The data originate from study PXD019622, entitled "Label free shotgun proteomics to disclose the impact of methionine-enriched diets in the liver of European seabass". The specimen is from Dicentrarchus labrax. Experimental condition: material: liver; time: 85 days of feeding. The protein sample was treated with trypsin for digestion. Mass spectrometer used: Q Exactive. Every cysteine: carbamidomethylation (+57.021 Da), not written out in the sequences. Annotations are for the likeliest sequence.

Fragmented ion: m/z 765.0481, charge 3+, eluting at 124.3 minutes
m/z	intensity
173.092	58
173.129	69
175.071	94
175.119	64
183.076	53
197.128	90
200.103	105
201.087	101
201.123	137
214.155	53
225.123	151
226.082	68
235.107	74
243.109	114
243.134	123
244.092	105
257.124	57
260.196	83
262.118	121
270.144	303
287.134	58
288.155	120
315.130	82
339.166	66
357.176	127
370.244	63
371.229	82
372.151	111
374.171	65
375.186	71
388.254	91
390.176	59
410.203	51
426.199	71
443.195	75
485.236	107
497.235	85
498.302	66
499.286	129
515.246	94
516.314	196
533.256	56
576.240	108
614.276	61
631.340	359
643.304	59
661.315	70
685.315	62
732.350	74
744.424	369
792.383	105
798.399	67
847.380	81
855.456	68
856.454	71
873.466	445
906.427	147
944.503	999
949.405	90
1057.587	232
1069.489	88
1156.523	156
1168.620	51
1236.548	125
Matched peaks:
y2+: 260.196
y3+: 388.254
y4+: 516.314
y5+: 631.340
y6+: 744.424
y7+: 873.466
y8+: 944.503
y9+: 1057.587
b2+: 175.071
b3+: 288.155
b4+: 375.186
b6+: 533.256
b7+: 661.315
b8+: 732.350
b9+: 847.380
b12+: 1236.548
y3-H2O+: 370.244
y3-NH3+: 371.229
y4-H2O+: 498.302
y4-NH3+: 499.286
y7-H2O+: 855.456
y10-NH3+: 1168.620
b3-H2O+: 270.144
b4-H2O+: 357.176
b6-H2O+: 515.246
b7-H2O+: 643.304
internal AE-CO: 173.092
internal SL-CO: 173.129
internal AE-H2O: 183.076
internal AQ: 200.103
internal AE: 201.087
internal SL: 201.123
internal EL-H2O: 225.123
internal NQ: 243.109
internal EL: 243.134
internal DQ: 244.092
internal QQ: 257.124
internal FN: 262.118
internal SAQ: 287.134
internal QAD: 315.130
internal DQQ: 372.151
internal FNQ: 390.176
internal LDQQ: 485.236
y7-H2O+ isotope: 856.454
Best hit: SSLSSAQADFNQLAELDQQIK
Probability: 99%
Next best: n/a
Elemental formula: C97H157N27O37
Calculated monoisotopic mass: 2292.1234 Da
Error: -0.4 ppm
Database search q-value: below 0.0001
From protein: Spectrin alpha chain, non-erythrocytic 1 (sptan1, A0A8C4ER16)
Precursor neutral mass: 2292.122 Da